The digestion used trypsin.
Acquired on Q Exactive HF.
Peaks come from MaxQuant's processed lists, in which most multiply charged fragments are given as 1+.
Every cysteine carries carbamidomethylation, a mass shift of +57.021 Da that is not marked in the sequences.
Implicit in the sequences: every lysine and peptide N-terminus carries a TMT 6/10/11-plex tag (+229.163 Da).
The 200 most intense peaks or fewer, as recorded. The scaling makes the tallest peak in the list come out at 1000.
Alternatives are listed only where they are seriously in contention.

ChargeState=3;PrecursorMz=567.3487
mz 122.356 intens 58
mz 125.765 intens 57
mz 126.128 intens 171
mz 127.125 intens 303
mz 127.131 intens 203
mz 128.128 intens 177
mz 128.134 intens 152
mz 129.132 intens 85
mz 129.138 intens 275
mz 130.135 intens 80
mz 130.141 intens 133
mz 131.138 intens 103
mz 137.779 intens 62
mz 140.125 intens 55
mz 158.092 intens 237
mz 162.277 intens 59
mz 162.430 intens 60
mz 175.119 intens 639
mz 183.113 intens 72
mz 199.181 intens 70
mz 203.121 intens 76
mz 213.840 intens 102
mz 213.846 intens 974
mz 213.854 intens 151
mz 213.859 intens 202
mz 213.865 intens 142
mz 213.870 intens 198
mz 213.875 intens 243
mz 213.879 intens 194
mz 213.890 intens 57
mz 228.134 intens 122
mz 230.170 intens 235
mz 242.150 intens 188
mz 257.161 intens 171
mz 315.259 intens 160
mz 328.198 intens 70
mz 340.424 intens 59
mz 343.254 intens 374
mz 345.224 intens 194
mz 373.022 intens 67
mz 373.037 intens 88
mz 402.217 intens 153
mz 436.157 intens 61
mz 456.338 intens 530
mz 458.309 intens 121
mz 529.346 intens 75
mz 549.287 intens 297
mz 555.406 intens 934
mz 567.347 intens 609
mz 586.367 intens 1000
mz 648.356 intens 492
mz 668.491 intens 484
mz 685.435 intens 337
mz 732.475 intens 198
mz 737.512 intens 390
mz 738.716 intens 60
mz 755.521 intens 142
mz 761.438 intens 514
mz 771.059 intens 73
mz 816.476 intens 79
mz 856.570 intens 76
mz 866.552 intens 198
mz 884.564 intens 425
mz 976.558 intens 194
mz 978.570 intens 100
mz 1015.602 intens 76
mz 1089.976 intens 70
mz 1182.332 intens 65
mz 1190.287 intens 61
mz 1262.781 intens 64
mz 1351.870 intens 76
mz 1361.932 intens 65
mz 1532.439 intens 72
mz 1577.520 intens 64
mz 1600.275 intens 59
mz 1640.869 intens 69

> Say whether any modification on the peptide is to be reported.
No reportable modification.

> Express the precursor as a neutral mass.
Taking the proton mass 1.00728 off the m/z and then multiplying by 3 gives 1699.024 Da.

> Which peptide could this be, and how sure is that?
ILVLSEMVGAIIGR 0.99

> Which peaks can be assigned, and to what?
reporter 126.128 | reporter 127.125 | reporter 127.131 | reporter 128.128 | reporter 128.134 | reporter 129.132 | reporter 129.138 | reporter 130.135 | reporter 130.141 | reporter 131.138 | y(1)-NH3 158.092 | y(1) 175.119 | VGA internal 228.134 | whole tag 230.170 | GAI internal 242.150 | a(1) 315.259 | y(3)-NH3 328.198 | b(1) 343.254 | y(3) 345.224 | b(2) 456.338 | y(4) 458.309 | y(5) 529.346 | b(3) 555.406 | p³⁺ 567.347 | y(6) 586.367 | b(4) 668.491 | y(7) 685.435 | b(5)-H2O 737.512 | b(5) 755.521 | y(8) 816.476 | a(6) 856.570 | b(6)-H2O 866.552 | b(6) 884.564 | b(7) 1015.602

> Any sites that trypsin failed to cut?
No missed sites.

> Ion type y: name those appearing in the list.
y1, y3, y4, y5, y6, y7 and y8.

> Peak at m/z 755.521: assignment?
The signal at m/z 755.521 is annotated b(5): the first 5 residues (ILVLS), charge 1+.

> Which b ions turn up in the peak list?
b1, b2, b3, b4, b5, b6 and b7.